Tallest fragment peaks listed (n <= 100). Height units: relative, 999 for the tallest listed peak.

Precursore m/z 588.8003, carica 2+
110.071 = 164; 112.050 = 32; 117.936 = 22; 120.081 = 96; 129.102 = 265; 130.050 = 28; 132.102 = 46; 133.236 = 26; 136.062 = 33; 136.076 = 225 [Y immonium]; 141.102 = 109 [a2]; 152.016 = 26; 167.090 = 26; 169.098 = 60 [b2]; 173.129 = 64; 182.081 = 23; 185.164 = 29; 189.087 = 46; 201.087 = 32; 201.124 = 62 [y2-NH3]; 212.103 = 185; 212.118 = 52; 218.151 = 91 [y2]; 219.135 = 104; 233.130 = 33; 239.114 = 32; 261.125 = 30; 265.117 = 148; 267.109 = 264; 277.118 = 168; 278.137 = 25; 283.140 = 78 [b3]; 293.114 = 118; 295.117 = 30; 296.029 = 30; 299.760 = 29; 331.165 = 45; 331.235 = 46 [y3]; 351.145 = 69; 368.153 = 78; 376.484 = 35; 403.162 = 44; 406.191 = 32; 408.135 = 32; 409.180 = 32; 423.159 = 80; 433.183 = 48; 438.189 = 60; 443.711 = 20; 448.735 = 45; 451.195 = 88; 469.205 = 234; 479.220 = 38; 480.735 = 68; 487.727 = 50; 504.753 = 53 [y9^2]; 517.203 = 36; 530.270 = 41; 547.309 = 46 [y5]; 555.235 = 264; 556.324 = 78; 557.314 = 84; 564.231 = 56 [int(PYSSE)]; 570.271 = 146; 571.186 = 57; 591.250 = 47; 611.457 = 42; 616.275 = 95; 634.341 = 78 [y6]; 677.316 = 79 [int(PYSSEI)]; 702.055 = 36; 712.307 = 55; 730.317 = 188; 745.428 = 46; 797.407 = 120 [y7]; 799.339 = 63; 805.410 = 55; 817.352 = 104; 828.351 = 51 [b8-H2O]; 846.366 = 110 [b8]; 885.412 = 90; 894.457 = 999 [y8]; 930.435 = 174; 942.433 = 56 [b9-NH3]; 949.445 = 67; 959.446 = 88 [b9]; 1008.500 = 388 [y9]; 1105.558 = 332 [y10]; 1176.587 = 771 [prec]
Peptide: APNPYSSEIKA, probability 99%
Modifications: none
Chemical formula: C52H81N13O18
Precursor mass error: +3.2 ppm
Cleavages seen: 8 of 10
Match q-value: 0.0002
From protein: 3'-5' exoribonuclease HELZ2 (HELZ2, Q9BYK8)
Taxon: Homo sapiens
Precursor neutral mass: 1175.586 Da

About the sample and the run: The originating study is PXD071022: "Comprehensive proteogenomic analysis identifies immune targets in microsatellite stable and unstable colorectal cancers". Material from Homo sapiens was analysed. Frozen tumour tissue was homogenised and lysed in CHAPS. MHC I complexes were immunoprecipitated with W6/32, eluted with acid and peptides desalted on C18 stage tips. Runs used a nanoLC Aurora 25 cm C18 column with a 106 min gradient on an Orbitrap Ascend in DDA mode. The peptides went into the measurement without being digested by a protease. Instrument for these spectra: Orbitrap Ascend.